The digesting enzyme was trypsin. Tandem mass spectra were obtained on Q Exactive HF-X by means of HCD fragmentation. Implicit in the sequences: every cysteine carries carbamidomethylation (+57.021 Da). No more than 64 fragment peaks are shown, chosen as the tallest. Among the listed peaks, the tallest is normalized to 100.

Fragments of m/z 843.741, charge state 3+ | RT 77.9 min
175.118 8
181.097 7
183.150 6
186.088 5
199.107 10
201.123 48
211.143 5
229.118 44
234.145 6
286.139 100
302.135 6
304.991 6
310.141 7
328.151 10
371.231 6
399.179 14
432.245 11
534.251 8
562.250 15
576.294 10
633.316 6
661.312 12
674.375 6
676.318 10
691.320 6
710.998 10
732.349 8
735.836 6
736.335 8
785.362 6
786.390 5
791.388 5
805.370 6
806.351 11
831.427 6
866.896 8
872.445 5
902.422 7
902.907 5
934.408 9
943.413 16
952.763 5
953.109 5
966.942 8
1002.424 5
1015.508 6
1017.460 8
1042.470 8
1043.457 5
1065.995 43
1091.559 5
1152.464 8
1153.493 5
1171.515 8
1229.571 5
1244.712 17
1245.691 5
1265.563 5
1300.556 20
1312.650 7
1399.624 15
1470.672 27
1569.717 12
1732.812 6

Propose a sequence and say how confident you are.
{"DLGLPTEAYVAVEEVHDDGSPTSK": 0.99}

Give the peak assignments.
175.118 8 ?
181.097 7 int(PT-H2O)
183.150 6 int(LP-CO)
186.088 5 ?
199.107 10 int(PT)
201.123 48 a2
211.143 5 int(LP)
229.118 44 b2
234.145 6 y2
286.139 100 b3
302.135 6 int(TEA)
304.991 6 ?
310.141 7 int(PTE-H2O)
328.151 10 int(PTE)
371.231 6 ?
399.179 14 ?
432.245 11 y4
534.251 8 ?
562.250 15 int(PTEAY)
576.294 10 y6
633.316 6 ?
661.312 12 int(PTEAYV)
674.375 6 ?
676.318 10 ?
691.320 6 y7
710.998 10 ?
732.349 8 ?
735.836 6 y14(2+)
736.335 8 y14(2+) 13C
785.362 6 y15(2+)
786.390 5 ?
791.388 5 ?
805.370 6 ?
806.351 11 y8
831.427 6 ?
866.896 8 y16(2+)
872.445 5 ?
902.422 7 y17(2+)
902.907 5 ?
934.408 9 ?
943.413 16 y9
952.763 5 ?
953.109 5 ?
966.942 8 y18(2+)
1002.424 5 ?
1015.508 6 ?
1017.460 8 y19(2+)
1042.470 8 y10
1043.457 5 ?
1065.995 43 y20(2+)
1091.559 5 ?
1152.464 8 ?
1153.493 5 y11-H2O
1171.515 8 y11
1229.571 5 ?
1244.712 17 ?
1245.691 5 ?
1265.563 5 ?
1300.556 20 y12
1312.650 7 ?
1399.624 15 y13
1470.672 27 y14
1569.717 12 y15
1732.812 6 y16

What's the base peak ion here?
m/z 286.139, ion b3, the first 3 residues (DLG), charge 1+.

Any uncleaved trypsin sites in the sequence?
Zero.

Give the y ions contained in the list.
y2, y4, y6, y7, y8, y9, y10, y11, y12, y13, y14, y15, y16, y17, y18, y19 and y20.

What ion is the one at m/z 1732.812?
The ion observed at m/z 1732.812 is y16. It represents the last 16 residues (YVAVEEVHDDGSPTSK), charge 1+.